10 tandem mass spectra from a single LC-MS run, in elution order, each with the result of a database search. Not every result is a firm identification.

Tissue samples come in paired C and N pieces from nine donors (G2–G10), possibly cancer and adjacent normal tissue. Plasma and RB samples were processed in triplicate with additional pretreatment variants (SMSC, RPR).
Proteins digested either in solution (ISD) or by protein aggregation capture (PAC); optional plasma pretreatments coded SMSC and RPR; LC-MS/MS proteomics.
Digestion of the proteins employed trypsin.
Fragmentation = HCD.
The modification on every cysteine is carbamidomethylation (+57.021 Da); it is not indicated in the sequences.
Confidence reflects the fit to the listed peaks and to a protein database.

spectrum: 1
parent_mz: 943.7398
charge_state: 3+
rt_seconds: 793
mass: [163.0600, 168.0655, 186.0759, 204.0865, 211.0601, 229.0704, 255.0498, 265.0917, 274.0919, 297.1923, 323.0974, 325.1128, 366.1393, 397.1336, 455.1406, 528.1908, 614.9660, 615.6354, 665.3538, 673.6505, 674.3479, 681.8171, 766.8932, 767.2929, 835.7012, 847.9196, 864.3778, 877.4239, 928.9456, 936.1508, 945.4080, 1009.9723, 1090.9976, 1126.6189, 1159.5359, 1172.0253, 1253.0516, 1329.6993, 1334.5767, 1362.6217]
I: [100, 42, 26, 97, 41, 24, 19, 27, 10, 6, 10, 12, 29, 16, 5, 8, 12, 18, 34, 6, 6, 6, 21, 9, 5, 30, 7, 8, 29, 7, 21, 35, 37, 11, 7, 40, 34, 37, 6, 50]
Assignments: none
ID: unassigned
Precursor neutral mass: 2828.198 Da

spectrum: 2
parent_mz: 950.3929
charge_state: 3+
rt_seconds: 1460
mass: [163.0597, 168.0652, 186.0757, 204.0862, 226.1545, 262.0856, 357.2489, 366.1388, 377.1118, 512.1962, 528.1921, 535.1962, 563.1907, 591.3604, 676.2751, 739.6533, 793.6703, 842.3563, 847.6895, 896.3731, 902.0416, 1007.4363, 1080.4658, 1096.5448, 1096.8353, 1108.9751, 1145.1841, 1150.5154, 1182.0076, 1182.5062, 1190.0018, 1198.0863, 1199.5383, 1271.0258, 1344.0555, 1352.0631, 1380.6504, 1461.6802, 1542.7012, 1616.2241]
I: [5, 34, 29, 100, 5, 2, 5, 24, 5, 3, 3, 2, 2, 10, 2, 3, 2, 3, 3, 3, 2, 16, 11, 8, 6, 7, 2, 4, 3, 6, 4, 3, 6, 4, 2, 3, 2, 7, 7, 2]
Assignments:
HexNAc-2H2O: 168.0652
HexNAc-H2O: 186.0757
HexNAc: 204.0862
int(PK): 226.1545
b(2): 262.0856
HexHexNAc: 366.1388
b(3): 377.1118
HexHexNAcFuc: 512.1962
Hex2HexNAc: 528.1921
a(4): 535.1962
b(4): 563.1907
b(5): 676.2751
Y2+++: 739.6533
Y3+++: 793.6703
Y4+++: 847.6895
Y1++: 1007.4363
Y1+Fuc++: 1080.4658
Y2++: 1108.9751
Y2+Fuc++: 1182.0076
Y2+Fuc++ isotope: 1182.5062
Y3++: 1190.0018
Y4++: 1271.0258
Y5++: 1352.0631
ID: TCDWLPKPN(+1038.38)M(+15.99)SASCK
Confidence: highly likely
Other candidates: none
Modified residues: an N-glycan of composition HexNAc2Hex3Fuc1 on N9 and oxidation on M10
Matched intensity: 78%
Precursor neutral mass: 2848.157 Da

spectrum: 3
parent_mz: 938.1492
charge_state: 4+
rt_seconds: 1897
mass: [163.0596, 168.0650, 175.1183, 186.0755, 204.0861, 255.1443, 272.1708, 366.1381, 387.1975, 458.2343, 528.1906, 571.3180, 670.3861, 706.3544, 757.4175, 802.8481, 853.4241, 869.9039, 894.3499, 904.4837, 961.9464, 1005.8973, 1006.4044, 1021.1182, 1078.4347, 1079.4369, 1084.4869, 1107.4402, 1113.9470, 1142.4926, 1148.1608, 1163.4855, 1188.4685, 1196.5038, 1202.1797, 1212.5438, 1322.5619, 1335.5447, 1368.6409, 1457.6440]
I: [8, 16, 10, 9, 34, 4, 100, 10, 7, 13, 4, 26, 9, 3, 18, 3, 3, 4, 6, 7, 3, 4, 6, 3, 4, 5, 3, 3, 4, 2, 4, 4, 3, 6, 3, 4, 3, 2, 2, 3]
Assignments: none
ID: unassigned
Precursor neutral mass: 3748.568 Da

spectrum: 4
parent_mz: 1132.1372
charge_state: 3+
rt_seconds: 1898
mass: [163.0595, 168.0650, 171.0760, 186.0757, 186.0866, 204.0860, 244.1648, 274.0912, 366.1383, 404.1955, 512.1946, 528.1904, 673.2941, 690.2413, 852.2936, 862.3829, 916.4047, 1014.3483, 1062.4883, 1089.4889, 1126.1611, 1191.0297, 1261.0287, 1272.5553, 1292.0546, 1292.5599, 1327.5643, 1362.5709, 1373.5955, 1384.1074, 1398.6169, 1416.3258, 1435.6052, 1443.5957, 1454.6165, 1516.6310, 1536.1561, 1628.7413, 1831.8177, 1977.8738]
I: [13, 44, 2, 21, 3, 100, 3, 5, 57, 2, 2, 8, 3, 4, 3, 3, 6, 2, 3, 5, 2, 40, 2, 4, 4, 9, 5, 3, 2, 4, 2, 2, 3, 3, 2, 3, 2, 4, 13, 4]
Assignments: none
ID: no reliable match
Precursor neutral mass: 3393.390 Da

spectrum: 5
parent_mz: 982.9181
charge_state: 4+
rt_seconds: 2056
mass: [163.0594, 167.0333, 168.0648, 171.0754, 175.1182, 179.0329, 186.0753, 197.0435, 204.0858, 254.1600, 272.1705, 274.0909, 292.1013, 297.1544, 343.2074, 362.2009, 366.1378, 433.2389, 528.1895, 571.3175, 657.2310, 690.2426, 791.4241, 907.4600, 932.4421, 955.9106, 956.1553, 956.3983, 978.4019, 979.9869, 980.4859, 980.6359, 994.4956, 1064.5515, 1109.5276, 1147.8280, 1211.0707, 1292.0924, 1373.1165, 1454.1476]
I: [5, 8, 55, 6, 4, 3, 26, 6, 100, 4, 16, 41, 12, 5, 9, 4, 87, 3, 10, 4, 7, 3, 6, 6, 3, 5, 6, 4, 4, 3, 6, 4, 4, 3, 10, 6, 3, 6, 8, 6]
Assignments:
HexNAc-2H2O: 168.0648
HexNAc-H2O: 186.0753
HexNAc: 204.0858
NeuAc-H2O: 274.0909
NeuAc: 292.1013
y(3): 362.2009
HexHexNAc: 366.1378
y(4): 433.2389
Hex2HexNAc: 528.1895
HexHexNAcNeuAc: 657.2310
y(8): 791.4241
y(11): 1064.5515
Y1++: 1109.5276
Y2++: 1211.0707
Y3++: 1292.0924
Y4++: 1373.1165
Y5++: 1454.1476
ID: VIDFN(+1913.68)CTTSSVSSALANTK
Confidence: highly likely
Other candidates: none
Modified residues: an N-glycan of composition HexNAc4Hex5NeuAc1 on N5
Matched intensity: 76%
Precursor neutral mass: 3927.643 Da

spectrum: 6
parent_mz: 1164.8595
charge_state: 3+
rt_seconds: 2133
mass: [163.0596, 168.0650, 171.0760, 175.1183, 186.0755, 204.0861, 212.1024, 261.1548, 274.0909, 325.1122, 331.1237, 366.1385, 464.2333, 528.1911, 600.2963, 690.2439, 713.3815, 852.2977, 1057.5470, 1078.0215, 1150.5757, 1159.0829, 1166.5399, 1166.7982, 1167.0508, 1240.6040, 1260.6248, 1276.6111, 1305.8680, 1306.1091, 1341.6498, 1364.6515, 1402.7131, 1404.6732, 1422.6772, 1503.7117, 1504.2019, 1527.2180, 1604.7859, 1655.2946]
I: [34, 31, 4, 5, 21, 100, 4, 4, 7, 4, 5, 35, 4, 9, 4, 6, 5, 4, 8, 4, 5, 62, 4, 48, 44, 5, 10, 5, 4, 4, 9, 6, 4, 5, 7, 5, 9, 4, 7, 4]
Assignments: none
ID: no reliable match
Precursor neutral mass: 3491.557 Da

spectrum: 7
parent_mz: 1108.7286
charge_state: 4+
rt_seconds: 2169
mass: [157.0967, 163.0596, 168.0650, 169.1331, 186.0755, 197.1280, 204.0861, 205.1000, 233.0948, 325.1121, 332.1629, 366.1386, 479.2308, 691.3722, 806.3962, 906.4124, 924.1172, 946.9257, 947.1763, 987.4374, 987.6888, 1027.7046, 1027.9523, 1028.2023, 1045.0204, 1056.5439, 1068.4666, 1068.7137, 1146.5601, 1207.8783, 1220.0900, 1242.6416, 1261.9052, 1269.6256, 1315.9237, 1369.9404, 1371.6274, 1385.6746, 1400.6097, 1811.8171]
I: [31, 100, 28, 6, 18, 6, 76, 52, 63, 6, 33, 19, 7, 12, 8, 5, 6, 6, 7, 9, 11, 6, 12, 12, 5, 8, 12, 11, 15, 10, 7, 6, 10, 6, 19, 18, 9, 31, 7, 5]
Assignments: none
ID: not identified
Precursor neutral mass: 4430.885 Da

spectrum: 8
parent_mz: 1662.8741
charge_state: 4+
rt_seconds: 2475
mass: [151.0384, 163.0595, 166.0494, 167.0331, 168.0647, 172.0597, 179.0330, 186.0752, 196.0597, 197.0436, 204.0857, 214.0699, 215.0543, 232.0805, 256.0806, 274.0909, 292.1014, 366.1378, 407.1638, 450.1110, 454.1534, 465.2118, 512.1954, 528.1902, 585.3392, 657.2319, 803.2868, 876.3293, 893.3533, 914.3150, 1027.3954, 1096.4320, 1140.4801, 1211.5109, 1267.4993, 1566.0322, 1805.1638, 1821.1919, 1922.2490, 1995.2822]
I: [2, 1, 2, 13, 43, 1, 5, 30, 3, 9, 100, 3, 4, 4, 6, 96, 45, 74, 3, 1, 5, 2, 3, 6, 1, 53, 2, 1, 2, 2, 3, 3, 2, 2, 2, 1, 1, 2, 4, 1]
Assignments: none
ID: none found
Precursor neutral mass: 6647.467 Da

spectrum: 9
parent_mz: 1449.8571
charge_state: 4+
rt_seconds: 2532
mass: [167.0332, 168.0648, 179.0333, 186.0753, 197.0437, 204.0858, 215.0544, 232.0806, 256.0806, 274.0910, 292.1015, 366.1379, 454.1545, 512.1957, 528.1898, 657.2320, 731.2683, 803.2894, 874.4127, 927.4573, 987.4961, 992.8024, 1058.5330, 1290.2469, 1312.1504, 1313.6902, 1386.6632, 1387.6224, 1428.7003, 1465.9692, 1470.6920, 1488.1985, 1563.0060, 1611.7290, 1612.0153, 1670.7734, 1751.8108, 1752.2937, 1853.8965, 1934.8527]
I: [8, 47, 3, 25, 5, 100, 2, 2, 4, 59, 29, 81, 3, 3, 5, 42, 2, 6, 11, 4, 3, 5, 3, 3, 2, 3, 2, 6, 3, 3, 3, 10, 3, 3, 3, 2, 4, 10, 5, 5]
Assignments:
HexNAc-2H2O: 168.0648
HexNAc-H2O: 186.0753
HexNAc: 204.0858
NeuAc-H2O: 274.0910
NeuAc: 292.1015
HexHexNAc: 366.1379
HexHexNAcFuc: 512.1957
Hex2HexNAc: 528.1898
HexHexNAcNeuAc: 657.2320
y(8): 874.4127
y(18)++: 927.4573
y(9): 987.4961
y(10): 1058.5330
y(13): 1313.6902
Y0++: 1386.6632
Y1++: 1488.1985
Y3++: 1670.7734
y(18): 1853.8965
ID: NISDGFDGIPDNVDAALALPAHSYSGR plus an N-glycan near 3024 Da; its composition is open
Confidence: highly likely
Other candidates: none
Precursor neutral mass: 5795.399 Da

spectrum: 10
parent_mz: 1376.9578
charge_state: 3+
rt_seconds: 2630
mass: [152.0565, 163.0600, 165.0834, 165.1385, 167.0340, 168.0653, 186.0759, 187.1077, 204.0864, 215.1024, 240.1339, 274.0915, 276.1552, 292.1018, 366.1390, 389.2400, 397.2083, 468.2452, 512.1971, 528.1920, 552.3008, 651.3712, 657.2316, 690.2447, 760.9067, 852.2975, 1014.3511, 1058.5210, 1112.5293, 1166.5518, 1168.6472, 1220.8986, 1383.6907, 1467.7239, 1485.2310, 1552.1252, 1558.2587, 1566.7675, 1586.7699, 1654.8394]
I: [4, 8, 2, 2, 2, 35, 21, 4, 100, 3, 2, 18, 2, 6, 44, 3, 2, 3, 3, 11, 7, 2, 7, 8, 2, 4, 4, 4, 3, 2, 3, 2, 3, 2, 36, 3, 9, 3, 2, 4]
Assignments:
HexNAc-2H2O: 168.0653
HexNAc-H2O: 186.0759
a(2): 187.1077
HexNAc: 204.0864
b(2): 215.1024
y(2): 276.1552
HexHexNAc: 366.1390
y(3): 389.2400
b(4)-H2O: 397.2083
b(5)-H2O: 468.2452
HexHexNAcFuc: 512.1971
Hex2HexNAc: 528.1920
y(4): 552.3008
y(5): 651.3712
Y0++: 1383.6907
Y1++: 1485.2310
Y1+Fuc++: 1558.2587
Y2++: 1586.7699
ID: DVVTAAGDMLKDNATEEEILVYLEK plus an N-glycan near 1362 Da; its composition is open
Confidence: highly likely
Other candidates: none
Precursor neutral mass: 4127.852 Da